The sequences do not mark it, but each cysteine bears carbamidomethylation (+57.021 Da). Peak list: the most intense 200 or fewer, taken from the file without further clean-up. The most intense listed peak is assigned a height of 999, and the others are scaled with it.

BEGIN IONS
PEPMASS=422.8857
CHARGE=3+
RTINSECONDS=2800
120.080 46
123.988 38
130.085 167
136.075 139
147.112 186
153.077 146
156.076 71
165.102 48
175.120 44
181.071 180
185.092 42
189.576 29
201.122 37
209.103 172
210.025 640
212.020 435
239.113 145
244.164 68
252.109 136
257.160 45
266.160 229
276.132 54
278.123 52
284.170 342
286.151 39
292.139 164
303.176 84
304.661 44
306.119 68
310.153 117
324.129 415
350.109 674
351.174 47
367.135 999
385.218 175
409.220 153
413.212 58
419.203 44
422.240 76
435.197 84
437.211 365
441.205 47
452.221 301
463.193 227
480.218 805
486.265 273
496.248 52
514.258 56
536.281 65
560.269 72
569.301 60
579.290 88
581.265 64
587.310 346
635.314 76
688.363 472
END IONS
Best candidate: (carb)-HADIVTTTTHK
Assignment confidence: 80%
Fragment assignments: 147.112 = y_1+; 284.170 = y_2+; 385.218 = y_3+; 486.265 = y_4+; 587.310 = y_5+; 688.363 = y_6+; 181.071 = b_1+; 252.109 = b_2+; 367.135 = b_3+; 480.218 = b_4+; 579.290 = b_5+; 130.085 = y_1-NH3+; 266.160 = y_2-H2O+; 569.301 = y_5-H2O+; 153.077 = a_1+; 452.221 = a_4+; 201.122 = VT internal; 239.113 = TH internal; 441.205 = TTTH internal

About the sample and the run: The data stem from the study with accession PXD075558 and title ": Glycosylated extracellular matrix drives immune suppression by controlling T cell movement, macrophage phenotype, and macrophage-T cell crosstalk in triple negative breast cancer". The analysed material came from Homo sapiens. For digestion, trypsin was used. The experiment used Q Exactive as its mass spectrometer.